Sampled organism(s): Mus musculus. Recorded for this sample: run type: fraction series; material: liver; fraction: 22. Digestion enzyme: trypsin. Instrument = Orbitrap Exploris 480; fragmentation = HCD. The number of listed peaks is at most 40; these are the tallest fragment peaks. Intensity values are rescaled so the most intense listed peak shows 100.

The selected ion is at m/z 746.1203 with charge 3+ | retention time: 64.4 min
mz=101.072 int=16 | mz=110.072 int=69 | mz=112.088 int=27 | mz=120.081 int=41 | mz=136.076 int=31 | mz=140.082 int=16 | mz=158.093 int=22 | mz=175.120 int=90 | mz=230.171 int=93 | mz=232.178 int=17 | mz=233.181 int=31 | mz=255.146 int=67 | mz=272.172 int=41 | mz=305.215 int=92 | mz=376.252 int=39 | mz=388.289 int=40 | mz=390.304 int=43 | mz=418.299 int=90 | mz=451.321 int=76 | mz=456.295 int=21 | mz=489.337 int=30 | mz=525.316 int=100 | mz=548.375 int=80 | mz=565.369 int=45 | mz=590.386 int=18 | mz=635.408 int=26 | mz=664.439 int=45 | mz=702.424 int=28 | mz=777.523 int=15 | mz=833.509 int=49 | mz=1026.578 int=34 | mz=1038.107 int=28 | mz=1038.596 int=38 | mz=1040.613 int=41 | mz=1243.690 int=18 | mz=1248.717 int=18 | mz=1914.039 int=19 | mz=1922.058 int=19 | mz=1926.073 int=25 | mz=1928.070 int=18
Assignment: [TMTpro]-IFVLNQLRDPTSPK[TMTpro]
Confidence in the match: 0.99
Calculated mass: 2235.3236 Da
Share of listed intensity explained: 41%
Cleavages seen: 8 of 13
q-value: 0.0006
From protein: eIF-2-alpha kinase GCN2 (Eif2ak4, Q9QZ05)
Position in protein: 947-960
Precursor neutral mass: 2235.339 Da
Order taken from the database: N5-D9, P10-T11
Ion assignments:
y1 451.321
y2 548.375
y3 635.408
y5 833.509
b1 418.299
b2 565.369
b3 664.439
b4 777.523
b9^2 702.424
a1 390.304
imm. Q 101.072
imm. R-17 112.088
imm. F 120.081
tag ion 305.215